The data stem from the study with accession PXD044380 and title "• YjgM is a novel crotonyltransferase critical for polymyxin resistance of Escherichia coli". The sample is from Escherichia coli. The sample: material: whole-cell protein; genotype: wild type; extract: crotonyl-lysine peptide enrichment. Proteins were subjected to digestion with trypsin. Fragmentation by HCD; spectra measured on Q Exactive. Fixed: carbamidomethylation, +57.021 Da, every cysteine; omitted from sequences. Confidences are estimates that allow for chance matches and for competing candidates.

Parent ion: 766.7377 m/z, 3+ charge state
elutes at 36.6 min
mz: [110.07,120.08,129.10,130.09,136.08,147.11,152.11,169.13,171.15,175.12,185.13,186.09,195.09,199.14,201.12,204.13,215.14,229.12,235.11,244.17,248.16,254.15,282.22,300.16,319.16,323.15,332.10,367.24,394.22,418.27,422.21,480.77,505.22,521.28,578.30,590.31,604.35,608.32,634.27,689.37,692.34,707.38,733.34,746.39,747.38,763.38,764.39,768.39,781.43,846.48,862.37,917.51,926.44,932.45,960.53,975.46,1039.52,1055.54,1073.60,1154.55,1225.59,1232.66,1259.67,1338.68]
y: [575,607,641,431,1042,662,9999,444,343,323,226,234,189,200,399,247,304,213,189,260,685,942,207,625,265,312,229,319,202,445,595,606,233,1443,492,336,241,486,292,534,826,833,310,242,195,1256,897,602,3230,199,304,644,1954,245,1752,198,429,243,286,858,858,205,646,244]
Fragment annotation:
y1+ +K 147.11
y2+ +T 248.16
y4+ +GI 418.27
y5+ +C 578.30
y6+ +N 692.34
y7+ +A 763.38
y8+ +Y 926.44
y9+ +I 1039.52
y10+ +D 1154.55
y11+ +A 1225.59
y12+ +I 1338.68
b2+ +HG 195.09
b3+ +Q 323.15
b4+ +V 422.21
b5+ +V 521.28
b6+ +S 608.32
b7+ +V 707.38
b9+ +GK(+68.03) 960.53
b9++ 480.77
b10+ +I 1073.60
b12+ +AD 1259.67
y1-H2O+ 129.10
y1-NH3+ 130.09
y4-NH3++ 201.12
b6-H2O+ 590.31
b7-H2O+ 689.37
b8-H2O+ 746.39
b8-NH3+ 747.38
b17-NH3++ 932.45
a4+ 394.22
int. VV-CO 171.15
int. IA 185.13
int. GQ 186.09
int. VV 199.14
int. IT 215.14
int. DI 229.12
int. YA 235.11
int. GK(+68.03) 254.15
int. IAD 300.16
int. NCG 332.10
int. GK(+68.03)I 367.24
imm. H 110.07
imm. Y 136.08
Sequence: HGQVVSVGK(+68.03)IADIYANCGITK 0.99
Modifications: crotonylation on K9
Elemental formula: C101H164N28O31S
Mass error: +3.2 ppm
Bond coverage: 17 of 20
Protein's organism: Escherichia coli
Order not shown by the fragments: H1-G2, G8-K9, G18-I19